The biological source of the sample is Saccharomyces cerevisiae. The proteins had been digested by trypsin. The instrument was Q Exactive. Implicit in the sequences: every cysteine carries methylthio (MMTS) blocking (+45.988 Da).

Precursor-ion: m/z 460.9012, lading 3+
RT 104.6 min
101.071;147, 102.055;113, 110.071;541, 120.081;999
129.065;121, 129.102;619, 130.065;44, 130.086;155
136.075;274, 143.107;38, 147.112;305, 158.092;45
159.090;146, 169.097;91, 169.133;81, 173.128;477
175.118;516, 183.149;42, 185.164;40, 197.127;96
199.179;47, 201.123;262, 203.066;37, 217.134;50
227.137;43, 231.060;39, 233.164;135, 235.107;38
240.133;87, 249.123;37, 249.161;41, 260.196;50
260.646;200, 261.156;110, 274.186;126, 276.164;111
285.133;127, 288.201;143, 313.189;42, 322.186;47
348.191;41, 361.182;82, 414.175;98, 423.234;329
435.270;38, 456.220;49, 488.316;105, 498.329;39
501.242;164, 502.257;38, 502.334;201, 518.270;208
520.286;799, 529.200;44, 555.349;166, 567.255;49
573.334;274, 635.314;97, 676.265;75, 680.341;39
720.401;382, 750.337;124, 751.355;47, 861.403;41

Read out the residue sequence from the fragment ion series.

A precursor at m/z 460.9012 with charge 3+ means a neutral mass of 1379.682 Da.

y fragments, read from the C-terminus, starting with one water and one proton (19.018):
y1 175.118: +156.100 = R
y2 276.164: +101.046 = T
y3 423.234: +147.070 = F
y4 520.286: +97.052 = P
y5 635.314: +115.028 = D
y6 750.337: +115.023 = D
End of the y ladder to MH+: 630.35 = an open gap

b series, read from the N-terminus, starting from a proton (1.007):
b(n) 518.270: +517.263 = an open gap
b(n) 861.403: +343.133 = an open gap

Between the cleavages of b 518.270 and y 750.337, by the precursor mass: 113.09 = L/I

So far the sequence reads [gap 517.263]LDDPFTR, with masses in place of the unread parts. Mass does not tell L from I, so L stands for either.

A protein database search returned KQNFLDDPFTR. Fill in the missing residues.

KQNF accounts for the 517.263 gap (calc. 517.265).
Calculated mass 1379.683 Da; observed 1379.682 Da.

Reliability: very strong
Annotated peaks:
101.071,imm. Q
120.081,b2-H2O^2
158.092,y1-NH3
175.118,y1
240.133,b2-NH3
260.646,y4^2
276.164,y2
423.234,y3
501.242,b4-NH3
518.270,b4
520.286,y4
635.314,y5
750.337,y6
861.403,b7